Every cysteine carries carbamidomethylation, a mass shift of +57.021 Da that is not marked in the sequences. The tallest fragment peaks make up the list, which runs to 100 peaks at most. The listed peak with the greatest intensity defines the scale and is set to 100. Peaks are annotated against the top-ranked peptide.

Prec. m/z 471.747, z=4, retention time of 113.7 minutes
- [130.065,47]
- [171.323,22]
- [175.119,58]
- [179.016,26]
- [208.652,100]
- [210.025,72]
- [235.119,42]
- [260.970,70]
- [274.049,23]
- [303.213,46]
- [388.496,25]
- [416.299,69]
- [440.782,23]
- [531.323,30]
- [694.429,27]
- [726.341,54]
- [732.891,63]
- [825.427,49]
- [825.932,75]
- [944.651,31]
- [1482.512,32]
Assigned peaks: 208.652 is y3^2+, 825.932 is y12^2+ 13C, 416.299 is y3, 175.119 is y1, 825.427 is y12^2+, 303.213 is y2, 235.119 is b2, 531.323 is y4
Top candidate: HPWFDRQWSLDLKR
Reliability: 90%
Calculated monoisotopic mass: 1882.9591 Da

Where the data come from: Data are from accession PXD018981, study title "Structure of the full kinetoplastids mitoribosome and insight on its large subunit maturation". The study's record names Leishmania tarentolae and Trypanosoma cruzi cruzi. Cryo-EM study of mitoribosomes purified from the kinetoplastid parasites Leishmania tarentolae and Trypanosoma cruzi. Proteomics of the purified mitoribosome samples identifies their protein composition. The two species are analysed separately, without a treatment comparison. Proteolytic enzyme: trypsin. The peptides were measured on Q Exactive.